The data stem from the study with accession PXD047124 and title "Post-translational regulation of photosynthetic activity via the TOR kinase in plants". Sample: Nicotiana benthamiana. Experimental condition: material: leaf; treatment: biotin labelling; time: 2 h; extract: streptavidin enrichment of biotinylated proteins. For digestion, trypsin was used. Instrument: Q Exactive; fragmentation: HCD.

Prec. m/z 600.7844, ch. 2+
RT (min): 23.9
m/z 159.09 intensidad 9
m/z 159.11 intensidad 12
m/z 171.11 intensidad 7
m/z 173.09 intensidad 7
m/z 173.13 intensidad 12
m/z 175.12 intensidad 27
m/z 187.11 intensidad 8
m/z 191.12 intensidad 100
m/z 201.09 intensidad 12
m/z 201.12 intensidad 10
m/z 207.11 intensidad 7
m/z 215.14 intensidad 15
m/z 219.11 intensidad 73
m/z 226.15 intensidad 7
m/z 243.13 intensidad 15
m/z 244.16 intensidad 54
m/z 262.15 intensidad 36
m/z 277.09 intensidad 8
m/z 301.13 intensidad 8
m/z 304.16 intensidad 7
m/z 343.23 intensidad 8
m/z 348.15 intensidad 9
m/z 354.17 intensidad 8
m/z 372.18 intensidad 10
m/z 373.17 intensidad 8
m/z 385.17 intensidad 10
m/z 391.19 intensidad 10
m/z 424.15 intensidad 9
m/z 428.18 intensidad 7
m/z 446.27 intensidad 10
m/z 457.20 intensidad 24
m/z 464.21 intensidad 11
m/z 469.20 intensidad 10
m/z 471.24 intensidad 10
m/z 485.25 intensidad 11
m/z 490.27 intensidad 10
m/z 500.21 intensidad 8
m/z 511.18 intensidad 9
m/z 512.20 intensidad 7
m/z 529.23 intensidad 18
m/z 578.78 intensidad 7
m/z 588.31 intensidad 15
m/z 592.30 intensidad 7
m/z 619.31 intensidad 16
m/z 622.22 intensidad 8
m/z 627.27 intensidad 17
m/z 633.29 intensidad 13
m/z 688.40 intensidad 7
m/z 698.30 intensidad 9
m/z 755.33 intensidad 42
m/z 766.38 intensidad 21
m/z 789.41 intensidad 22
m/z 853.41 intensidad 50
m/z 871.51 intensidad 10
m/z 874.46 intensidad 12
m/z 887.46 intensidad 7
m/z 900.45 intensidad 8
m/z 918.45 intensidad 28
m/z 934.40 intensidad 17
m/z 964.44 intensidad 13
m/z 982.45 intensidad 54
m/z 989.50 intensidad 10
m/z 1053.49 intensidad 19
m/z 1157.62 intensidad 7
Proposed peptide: FAESFEM[Oxidation]VPK
Est. probability: 99%
Runners-up: nothing close
Formula: C55H81N11O17S | Calculated mass: 1199.5533 Da | Share of listed intensity explained: 46% | Bonds covered: 8 of 9 | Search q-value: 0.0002 | Measured neutral mass: 1199.554 Da | Order taken from the database: P9-K10
Labelled peaks: 191.12 [a2], 219.11 [b2], 244.16 [y2], 982.45 [y8], 853.41 [y7], 918.45 [y8-CH4SO], 789.41 [y7-CH4SO], 766.38 [y6], 1053.49 [y9], 619.31 [y5], 964.44 [y8-H2O], 490.27 [y4], 511.18 [SFEM[Oxidation] internal], 348.15 [b3], 343.23 [y3], 226.15 [y2-H2O]